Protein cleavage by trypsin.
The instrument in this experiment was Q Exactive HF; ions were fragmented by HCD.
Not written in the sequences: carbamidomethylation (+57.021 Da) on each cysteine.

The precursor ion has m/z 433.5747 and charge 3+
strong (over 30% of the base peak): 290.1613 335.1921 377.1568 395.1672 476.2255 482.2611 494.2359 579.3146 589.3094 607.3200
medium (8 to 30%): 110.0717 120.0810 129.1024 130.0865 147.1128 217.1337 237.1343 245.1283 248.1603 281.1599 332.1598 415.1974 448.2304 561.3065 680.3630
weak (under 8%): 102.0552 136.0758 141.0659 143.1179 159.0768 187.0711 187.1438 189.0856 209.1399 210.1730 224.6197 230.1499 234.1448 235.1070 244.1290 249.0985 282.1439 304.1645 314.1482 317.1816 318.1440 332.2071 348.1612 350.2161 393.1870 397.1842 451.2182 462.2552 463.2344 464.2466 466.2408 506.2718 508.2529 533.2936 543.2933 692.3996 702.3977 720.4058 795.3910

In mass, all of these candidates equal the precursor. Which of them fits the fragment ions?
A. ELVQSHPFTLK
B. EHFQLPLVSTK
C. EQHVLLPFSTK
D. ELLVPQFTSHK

It is C, EQHVLLPFSTK.

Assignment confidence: confident
Fragment matches:
y1 147.1128
y2 248.1603
y3 335.1921
y4 482.2611
y5 579.3146
y5++ 290.1613
y6 692.3996
b3 395.1672
b4 494.2359
b5 607.3200
b5++ 304.1645
b6 720.4058
y1-H2O 129.1024
y1-NH3 130.0865
y2-H2O 230.1499
y3-H2O 317.1816
y4-H2O 464.2466
y5-H2O 561.3065
b3-H2O 377.1568
b4-H2O 476.2255
b5-H2O 589.3094
b6-H2O 702.3977
a1 102.0552
a4 466.2408
internal ST 189.0856
internal HV-CO 209.1399
internal PF-CO 217.1337
internal FS 235.1070
internal HV 237.1343
internal PF 245.1283
internal PFS-H2O 314.1482
internal PFS 332.1598
internal HVL 350.2161
Imm-H 110.0717
Imm-F 120.0810